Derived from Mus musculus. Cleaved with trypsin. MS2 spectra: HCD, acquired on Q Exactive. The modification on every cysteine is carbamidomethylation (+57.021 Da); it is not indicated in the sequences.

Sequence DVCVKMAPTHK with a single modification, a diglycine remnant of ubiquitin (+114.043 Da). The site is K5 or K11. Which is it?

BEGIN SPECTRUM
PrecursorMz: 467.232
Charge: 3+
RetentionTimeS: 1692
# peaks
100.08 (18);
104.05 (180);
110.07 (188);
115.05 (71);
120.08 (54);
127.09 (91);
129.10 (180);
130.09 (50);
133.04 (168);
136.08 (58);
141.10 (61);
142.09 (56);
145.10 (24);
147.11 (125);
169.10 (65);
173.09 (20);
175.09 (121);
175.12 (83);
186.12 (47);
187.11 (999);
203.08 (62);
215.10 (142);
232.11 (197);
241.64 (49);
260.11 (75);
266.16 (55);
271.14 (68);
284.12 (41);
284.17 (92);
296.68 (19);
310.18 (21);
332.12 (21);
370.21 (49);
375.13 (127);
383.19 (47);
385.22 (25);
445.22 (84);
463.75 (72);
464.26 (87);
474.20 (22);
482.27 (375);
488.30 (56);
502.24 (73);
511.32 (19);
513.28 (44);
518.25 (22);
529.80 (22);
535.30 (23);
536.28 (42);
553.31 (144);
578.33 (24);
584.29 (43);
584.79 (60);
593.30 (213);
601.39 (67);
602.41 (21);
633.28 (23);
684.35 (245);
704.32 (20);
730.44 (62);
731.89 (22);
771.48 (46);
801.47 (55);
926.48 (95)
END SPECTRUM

Judged by y4 at 482.27, y5 at 553.31 and y6 at 684.35, the fit is to K5 and not to K11. Site: K5. Peptide: DVCVK[GG]MAPTHK.

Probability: 99%
What each peak is:
mz,ion
104.05,Imm-M
110.07,Imm-H
129.10,y1-18
130.09,y1-17
133.04,Imm-C(cam)
141.10,internal-AP-28
147.11,y1
169.10,internal-AP
175.09,internal-MA-28
187.11,a2
203.08,internal-MA
215.10,b2
232.11,internal-VC-28
241.64,y4^2+
260.11,internal-VC
266.16,y2-18
284.17,y2
375.13,b3
385.22,y3
445.22,internal-K[GG]MA
463.75,y7^2+
474.20,b4
482.27,y4
502.24,internal-CVK[GG]
513.28,y8^2+
535.30,y5-18
536.28,y5-17
553.31,y5
584.29,y9-18^2+
584.79,y9-17^2+
593.30,y9^2+
633.28,internal-CVK[GG]M
684.35,y6